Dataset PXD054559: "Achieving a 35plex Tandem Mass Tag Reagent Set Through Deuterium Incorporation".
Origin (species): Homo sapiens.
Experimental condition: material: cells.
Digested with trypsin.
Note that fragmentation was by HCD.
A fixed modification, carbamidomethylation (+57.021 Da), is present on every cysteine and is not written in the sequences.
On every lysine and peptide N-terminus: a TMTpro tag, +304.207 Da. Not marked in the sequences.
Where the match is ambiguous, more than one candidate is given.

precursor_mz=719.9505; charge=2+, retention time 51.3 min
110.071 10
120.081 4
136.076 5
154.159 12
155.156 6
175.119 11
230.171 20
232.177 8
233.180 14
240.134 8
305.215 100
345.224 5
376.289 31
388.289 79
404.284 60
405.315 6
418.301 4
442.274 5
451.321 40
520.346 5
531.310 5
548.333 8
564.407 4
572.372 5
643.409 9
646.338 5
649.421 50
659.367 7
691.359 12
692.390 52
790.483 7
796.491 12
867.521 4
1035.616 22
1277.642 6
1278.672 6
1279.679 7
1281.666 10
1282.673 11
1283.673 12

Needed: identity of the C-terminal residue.
K (lysine).

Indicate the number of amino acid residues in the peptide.
Peptide length = 8 residues.

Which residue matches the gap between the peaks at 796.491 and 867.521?
A difference of 71.030 is observed; it matches alanine (A), residue mass 71.037.

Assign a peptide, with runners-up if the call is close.
VPAAFPTK
Estimated confidence: 99%

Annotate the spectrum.
120.081  Imm-F
240.134  int(PAA)
305.215  whole tag
376.289  a(1)+
404.284  b(1)+
451.321  y(1)+
572.372  b(3)+
643.409  b(4)+
649.421  y(3)+
790.483  b(5)+
796.491  y(4)+
867.521  y(5)+
1035.616  y(7)+

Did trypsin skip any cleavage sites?
No missed sites.

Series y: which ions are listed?
y1, y3, y4, y5 and y7.

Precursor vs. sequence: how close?
Theory gives m/z 719.9493; the error is then +1.6 ppm.